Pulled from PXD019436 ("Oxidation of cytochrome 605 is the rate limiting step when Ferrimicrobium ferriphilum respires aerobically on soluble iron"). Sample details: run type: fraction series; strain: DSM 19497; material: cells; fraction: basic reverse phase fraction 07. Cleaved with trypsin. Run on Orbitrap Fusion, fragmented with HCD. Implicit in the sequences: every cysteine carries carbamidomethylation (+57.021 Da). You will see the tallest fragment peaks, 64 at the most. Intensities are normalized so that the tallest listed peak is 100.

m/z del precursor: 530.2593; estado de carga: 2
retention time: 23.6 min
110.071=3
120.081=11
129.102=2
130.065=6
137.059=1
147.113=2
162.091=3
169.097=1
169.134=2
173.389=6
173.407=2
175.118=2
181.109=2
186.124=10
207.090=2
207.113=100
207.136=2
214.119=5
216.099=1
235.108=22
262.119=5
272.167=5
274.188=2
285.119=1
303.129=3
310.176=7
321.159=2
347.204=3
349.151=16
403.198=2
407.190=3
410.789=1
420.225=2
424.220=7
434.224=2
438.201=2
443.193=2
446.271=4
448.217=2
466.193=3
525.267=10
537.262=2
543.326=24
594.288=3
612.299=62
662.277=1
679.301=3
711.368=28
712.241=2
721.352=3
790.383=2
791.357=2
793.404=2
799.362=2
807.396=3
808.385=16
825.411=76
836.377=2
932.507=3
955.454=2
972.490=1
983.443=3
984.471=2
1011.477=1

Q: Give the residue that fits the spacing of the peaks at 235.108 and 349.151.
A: gap=114.043; residue=asparagine (N); residue mass=114.043

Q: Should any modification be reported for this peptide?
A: None to report.

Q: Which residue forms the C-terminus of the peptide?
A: Lysine, i.e. K.

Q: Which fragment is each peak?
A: F immonium 120.081 | y(1)-H2O 129.102 | y(1) 147.113 | internal NV-CO 186.124 | a(2) 207.113 | internal NV 214.119 | internal TN 216.099 | b(2) 235.108 | internal FN 262.119 | internal STN-H2O 285.119 | internal STN 303.129 | y(2) 310.176 | a(3) 321.159 | b(3) 349.151 | y(3)-NH3 407.190 | a(4) 420.225 | y(3) 424.220 | b(4) 448.217 | internal STNY 466.193 | y(4) 525.267 | y(5)-H2O 594.288 | y(5) 612.299 | y(6) 711.368 | y(7)-H2O 807.396 | y(7)-NH3 808.385 | y(7) 825.411 | y(8)-NH3 955.454

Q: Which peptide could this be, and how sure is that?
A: SFNVSTNYK
How sure: 99%
Not ruled out: none found

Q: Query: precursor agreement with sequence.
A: Expected m/z 530.2589; deviation +0.7 ppm.

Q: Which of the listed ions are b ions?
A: b2, b3 and b4.